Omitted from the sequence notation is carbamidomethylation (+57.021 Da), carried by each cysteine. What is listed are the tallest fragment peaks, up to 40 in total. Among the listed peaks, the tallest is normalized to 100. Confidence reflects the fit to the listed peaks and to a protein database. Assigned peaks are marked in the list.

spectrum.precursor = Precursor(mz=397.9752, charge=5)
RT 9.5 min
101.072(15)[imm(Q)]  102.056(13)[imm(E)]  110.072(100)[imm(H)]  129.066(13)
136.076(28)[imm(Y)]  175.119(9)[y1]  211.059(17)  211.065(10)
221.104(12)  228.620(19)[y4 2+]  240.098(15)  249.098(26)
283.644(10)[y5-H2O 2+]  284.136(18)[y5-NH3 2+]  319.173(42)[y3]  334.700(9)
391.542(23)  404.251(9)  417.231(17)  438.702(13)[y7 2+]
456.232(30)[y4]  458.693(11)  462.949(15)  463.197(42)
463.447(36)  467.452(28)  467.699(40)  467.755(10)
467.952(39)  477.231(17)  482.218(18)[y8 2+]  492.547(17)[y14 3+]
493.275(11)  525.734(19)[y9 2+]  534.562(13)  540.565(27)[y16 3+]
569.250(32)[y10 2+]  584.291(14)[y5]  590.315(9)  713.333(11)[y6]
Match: TQHGSGSGHSSSYEQHGSR
P(correct): 0.99
PTMs: none | Formula: C78H116N30O32 | Theoretical neutral mass: 1984.8372 Da | Mass error: +1.2 ppm | Matched intensity: 51% | Backbone bonds with an ion: 11 of 18 | Protein: Hornerin (HRNR, Q86YZ3) | Measured neutral mass: 1984.840 Da | Residues whose order the peaks leave open: T1-H3, G4-S5, G6-H9, G17-S18

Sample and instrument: The sample under study is from Homo sapiens. Recorded for this sample: strain: U2OS; material: cells; method: Q Exactive HF; fraction: F1. The spectra were recorded with HCD fragmentation.